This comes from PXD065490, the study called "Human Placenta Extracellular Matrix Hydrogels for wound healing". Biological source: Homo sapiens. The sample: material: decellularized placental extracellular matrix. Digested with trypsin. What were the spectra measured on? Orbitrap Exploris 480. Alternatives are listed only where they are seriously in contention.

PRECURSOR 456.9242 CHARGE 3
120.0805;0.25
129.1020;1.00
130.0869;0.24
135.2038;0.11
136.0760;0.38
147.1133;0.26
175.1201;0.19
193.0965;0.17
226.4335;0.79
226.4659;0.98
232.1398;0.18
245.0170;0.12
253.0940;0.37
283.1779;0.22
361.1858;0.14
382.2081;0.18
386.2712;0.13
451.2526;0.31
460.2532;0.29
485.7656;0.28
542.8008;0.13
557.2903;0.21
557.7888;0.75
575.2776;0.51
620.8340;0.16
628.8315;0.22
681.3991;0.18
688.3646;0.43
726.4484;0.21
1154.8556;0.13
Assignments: y1 +R (175.1201), y2 +G (232.1398), y3 +E (361.1858), y4 +V (460.2532), y5 +D (575.2776), y6 +L (688.3646), y9(2+) +PGK (485.7656), y10(2+) +N (542.8008), y12(2+) +GV (620.8340), b7 (681.3991), b4-17 (382.2081), p-17(3+) (451.2526), internal PGK (283.1779)
Likeliest peptide: KGVNPGKLDVEGR (confidence 99%)
Mods: none
Theoretical neutral mass: 1367.7521 Da
Explained intensity: 34%
Bonds covered: 9 of 12
Protein match: Uveal autoantigen with coiled-coil domains and ankyrin repeats (UACA, Q9BZF9)
Protein positions: 57-69
Species: Homo sapiens
Neutral mass: 1367.751 Da